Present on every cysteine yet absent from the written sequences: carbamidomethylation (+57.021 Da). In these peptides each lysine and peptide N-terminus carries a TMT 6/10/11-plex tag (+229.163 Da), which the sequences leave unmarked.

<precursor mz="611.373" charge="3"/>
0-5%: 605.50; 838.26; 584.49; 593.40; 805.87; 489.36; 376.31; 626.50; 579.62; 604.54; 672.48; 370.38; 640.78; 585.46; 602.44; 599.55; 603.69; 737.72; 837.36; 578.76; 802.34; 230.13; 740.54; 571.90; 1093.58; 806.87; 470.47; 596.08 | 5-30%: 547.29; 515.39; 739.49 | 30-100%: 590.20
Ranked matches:
1. FKM[+15.9949]PDLHLK - fairly high, 90%
Mods: oxidation on M3; Monoisotopic mass: 1831.0998 Da; Explained intensity: 16%; Protein: Neuroblast differentiation-associated protein AHNAK (AHNAK, Q09666); Organism: Homo sapiens; Stretches of unproven order: F1-D5
Labelled peaks: y1 (376.31), y2 (489.36), b5^2+ (547.29), precursor-H2O^3+ (605.50), y3 (626.50), y4 (739.49), y4 M+1 (740.54), b5 (1093.58)

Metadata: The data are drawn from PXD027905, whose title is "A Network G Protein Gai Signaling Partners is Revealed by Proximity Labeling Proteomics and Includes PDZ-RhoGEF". This sample is of Homo sapiens origin. The proteins had been digested by trypsin. The instrument was Orbitrap Fusion, and the fragmentation method was CID. Fragments were measured at unit resolution, so match them within 0.5 m/z.